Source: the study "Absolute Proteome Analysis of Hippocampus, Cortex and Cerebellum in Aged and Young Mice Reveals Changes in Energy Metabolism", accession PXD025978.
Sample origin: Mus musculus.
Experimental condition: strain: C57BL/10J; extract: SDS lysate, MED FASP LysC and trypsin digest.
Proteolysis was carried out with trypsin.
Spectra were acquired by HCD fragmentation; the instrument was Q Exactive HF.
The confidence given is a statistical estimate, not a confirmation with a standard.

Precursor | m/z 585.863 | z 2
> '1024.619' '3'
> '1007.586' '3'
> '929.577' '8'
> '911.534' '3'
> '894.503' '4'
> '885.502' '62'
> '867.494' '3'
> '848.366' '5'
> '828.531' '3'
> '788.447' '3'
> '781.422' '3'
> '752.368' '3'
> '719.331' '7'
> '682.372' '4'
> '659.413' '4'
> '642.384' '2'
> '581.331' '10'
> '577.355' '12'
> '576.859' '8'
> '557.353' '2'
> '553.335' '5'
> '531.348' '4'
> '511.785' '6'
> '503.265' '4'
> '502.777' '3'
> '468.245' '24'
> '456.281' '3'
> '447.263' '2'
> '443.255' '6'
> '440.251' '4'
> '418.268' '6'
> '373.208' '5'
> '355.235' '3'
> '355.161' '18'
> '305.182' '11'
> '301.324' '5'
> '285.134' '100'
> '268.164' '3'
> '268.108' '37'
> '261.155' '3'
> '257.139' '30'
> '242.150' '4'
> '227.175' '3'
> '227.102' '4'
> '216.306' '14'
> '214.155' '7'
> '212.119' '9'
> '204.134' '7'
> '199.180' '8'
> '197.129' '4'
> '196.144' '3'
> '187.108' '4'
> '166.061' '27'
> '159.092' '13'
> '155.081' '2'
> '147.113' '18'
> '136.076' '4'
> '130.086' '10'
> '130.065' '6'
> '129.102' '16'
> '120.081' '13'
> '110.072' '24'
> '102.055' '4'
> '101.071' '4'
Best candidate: QLTALRDLIK, probability 0.90
PTMs: none | Molecular formula: C52H95N15O15 | Calculated mass: 1169.7132 Da | Explained intensity: 17% | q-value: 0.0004 | Protein match: Arf-GAP with SH3 domain, ANK repeat and PH domain-containing protein 1 (Asap1, Q9QWY8) | Position in protein: 285-294 | Taxon: Mus musculus | Observed mass: 1169.711 Da
Annotation: y1 147.113, y7 828.531, y8 929.577, b2 242.150, b8 911.534, b9 1024.619, y1-H2O 129.102, y1-NH3 130.086, b7-NH3 781.422, b8-NH3 894.503, b8-H2O²⁺ 447.263, b9-NH3 1007.586, a1 101.071, a2 214.155, precursor-H2O²⁺ 576.859, precursor-NH3²⁺ 577.355
Another precursor seems to contribute: IIQTPGLWESENQNK, charge 3, m/z 586.30; its peaks: b2 227.175, y2 261.155, b3 355.235, b4 456.281, b5 553.335, y6 719.331